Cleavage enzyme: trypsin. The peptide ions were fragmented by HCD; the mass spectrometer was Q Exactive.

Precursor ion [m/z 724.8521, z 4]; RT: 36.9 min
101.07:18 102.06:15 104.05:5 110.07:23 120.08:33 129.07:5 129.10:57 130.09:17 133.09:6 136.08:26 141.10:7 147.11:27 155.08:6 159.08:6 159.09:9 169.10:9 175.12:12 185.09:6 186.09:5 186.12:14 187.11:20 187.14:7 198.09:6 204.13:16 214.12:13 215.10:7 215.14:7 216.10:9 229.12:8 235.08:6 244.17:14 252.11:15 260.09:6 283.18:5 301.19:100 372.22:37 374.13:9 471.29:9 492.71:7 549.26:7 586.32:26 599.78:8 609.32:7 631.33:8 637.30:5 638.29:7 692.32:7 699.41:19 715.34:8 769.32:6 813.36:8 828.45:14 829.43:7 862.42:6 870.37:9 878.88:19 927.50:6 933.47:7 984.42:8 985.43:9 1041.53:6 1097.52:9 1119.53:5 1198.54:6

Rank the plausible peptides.
- NHKEEMSQLTGQNSGDVNVEIN[Deamidated]VAPGK | 99%

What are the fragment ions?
{"147.11": "y1", "204.13": "y2", "301.19": "y3", "372.22": "y4", "471.29": "y5", "586.32": "y6", "699.41": "y7", "828.45": "y8", "927.50": "y9", "252.11": "b2", "638.29": "b5", "769.32": "b6", "984.42": "b8", "492.71": "b8 2+", "1097.52": "b9", "549.26": "b9 2+", "1198.54": "b10", "599.78": "b10 2+", "692.32": "b12 2+", "878.88": "b16 2+", "985.43": "b18 2+", "129.10": "y1-H2O", "130.09": "y1-NH3", "186.12": "y2-H2O", "187.11": "y2-NH3", "283.18": "y3-H2O", "235.08": "b2-NH3", "870.37": "b16-NH3 2+", "141.10": "internal AP-CO", "155.08": "internal PG", "159.08": "internal TG", "169.10": "internal AP", "186.09": "internal GQ", "187.14": "internal LT-CO", "198.09": "internal SQ-H2O", "214.12": "internal VN", "215.10": "internal DV", "215.14": "internal LT", "216.10": "internal SQ", "229.12": "internal VE", "260.09": "internal SGD", "374.13": "internal NSGD", "101.07": "Q immonium", "102.06": "E immonium", "104.05": "M immonium", "110.07": "H immonium"}

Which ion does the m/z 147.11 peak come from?
m/z 147.11: y1, the last residue (K), charge 1+.